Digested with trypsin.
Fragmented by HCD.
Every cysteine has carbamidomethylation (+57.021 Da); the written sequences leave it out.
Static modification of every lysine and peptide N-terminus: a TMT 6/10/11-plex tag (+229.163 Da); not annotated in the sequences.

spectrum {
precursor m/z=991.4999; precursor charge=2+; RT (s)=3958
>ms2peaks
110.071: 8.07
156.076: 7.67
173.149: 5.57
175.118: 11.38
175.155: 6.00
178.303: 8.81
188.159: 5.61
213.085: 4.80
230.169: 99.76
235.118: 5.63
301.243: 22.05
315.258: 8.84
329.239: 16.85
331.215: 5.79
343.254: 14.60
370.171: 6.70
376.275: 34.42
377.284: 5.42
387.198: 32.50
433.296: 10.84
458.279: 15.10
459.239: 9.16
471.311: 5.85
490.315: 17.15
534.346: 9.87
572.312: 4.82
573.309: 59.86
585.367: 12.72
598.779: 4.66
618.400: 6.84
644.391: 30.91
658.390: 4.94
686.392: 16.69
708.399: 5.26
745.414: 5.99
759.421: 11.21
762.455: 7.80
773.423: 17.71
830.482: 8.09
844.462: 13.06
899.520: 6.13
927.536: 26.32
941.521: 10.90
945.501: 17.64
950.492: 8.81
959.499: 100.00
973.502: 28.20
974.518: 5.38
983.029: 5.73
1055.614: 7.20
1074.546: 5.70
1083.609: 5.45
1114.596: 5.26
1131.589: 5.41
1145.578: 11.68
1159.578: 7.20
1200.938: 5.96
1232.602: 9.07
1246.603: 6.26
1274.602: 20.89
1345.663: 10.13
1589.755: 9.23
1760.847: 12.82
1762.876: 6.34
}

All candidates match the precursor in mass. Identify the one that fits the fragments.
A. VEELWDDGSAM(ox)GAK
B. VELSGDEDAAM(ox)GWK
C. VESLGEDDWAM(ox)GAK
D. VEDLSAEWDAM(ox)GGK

Candidate D.

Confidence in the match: 0.99
Fragment ions: 230.169 -> cleaved tag, 301.243 -> a1, 329.239 -> b1, 376.275 -> y1, 433.296 -> y2, 458.279 -> b2, 490.315 -> y3, 573.309 -> b3, 644.391 -> y5-CH4SO, 686.392 -> b4, 708.399 -> y5, 759.421 -> y6-CH4SO, 773.423 -> b5, 844.462 -> b6, 945.501 -> y7-CH4SO, 959.499 -> precursor-CH4SO++, 973.502 -> b7, 1074.546 -> y8-CH4SO, 1131.589 -> a8, 1145.578 -> y9-CH4SO, 1159.578 -> b8, 1232.602 -> y10-CH4SO, 1274.602 -> b9, 1345.663 -> b10, 1589.755 -> y13-CH4SO